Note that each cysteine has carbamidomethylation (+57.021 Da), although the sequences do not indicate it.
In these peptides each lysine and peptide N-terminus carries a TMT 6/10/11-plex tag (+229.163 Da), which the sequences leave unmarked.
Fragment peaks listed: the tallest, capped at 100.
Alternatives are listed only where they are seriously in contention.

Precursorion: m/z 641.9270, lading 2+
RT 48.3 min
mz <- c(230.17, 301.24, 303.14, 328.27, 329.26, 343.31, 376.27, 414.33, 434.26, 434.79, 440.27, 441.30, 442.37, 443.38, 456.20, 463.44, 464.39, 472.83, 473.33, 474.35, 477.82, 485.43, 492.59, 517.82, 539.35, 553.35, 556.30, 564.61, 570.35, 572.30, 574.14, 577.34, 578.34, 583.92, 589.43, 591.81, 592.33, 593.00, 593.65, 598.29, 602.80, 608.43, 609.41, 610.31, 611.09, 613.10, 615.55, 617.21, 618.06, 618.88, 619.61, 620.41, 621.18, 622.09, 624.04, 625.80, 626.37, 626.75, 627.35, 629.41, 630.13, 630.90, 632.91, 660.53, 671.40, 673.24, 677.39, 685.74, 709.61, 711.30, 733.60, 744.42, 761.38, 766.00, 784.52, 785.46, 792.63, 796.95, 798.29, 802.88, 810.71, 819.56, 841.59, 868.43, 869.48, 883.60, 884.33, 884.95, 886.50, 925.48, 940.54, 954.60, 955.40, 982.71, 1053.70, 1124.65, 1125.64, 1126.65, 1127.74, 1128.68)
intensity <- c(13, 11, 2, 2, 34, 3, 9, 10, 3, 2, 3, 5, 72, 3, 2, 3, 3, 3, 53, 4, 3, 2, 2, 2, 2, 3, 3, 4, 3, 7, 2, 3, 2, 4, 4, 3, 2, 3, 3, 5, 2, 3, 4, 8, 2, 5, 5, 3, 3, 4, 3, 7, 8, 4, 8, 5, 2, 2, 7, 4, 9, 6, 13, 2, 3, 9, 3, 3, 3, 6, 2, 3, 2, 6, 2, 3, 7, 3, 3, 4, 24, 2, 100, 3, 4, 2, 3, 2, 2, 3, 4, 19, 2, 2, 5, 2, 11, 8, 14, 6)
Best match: VIPATVPK [0.99]
Modified residues: only the fixed ones; Theoretical neutral mass: 1281.8426 Da; Explained intensity: 55%; Bonds covered: 7 of 7; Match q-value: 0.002; From protein: Targeting protein for Xklp2 (Tpx2, A2APB8); Protein positions: 478-485; Protein's organism: Mus musculus; Precursor neutral mass: 1281.839 Da
Interpreted peaks: 376.27 (y1+), 473.33 (y2+), 572.30 (y3+), 673.24 (y4+), 744.42 (y5+), 841.59 (y6+), 954.60 (y7+), 329.26 (b1+), 442.37 (b2+), 539.35 (b3+), 610.31 (b4+), 810.71 (b6+), 592.33 (b4-H2O+), 301.24 (a1+), 414.33 (a2+), 632.91 (parent-H2O++), 443.38 (b2+ iso1), 474.35 (y2+ iso1)

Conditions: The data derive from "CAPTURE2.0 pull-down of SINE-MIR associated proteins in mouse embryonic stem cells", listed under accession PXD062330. Sample organism: Mus musculus. Experimental condition: strain: embryonic stem cells; material: cells; extract: CAPTURE2.0 biotin pull-down (biotinylated dCas9 with MIR-targeting sgRNAs). Protease: trypsin. The spectra come from Orbitrap Eclipse, and fragmentation was by CID. Fragment m/z values are accurate only to about 0.5.